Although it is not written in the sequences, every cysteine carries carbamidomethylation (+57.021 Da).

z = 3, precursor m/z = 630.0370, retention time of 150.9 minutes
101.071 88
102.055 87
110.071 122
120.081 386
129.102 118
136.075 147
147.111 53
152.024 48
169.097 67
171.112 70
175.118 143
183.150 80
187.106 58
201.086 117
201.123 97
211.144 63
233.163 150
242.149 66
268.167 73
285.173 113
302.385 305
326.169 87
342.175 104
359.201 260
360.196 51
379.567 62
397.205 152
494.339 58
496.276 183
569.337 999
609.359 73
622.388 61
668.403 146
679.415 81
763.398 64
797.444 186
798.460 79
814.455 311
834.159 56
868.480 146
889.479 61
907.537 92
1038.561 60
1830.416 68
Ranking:
  [Formyl]-LSPAVLLQGLAEVPIPSR	70%
  LS[Formyl]PAVLLQGLAEVPIPSR	10%
  another sequence or form	20%
Neutral mass: 1887.089 Da
Peaks accounted for for the leading candidate:
y1+ 175.118
y3+ 359.201
y5+ 569.337
y5++ 285.173
y6+ 668.403
y7+ 797.444
y8+ 868.480
b3+ 326.169
b4+ 397.205
b5+ 496.276
b6+ 609.359
y3-NH3+ 342.175
a2+ 201.123
int(PA) 169.097
int(AV) 171.112
int(PI-CO) 183.150
int(AE) 201.086
int(PI) 211.144
int(LQ) 242.149
int(PAV) 268.167
int(PAVLLQ) 622.388
immonium Q 101.071
immonium E 102.055
y7+ iso1 798.460

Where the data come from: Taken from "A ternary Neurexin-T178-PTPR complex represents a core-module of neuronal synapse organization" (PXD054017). Species in the dataset: Mus musculus and Rattus norvegicus. Recorded for this sample: material: brain membrane fraction; treatment: none (input membranes); method: Q Exactive HF-X, HCD top25. The proteins had been digested by trypsin. The method of fragmentation was HCD.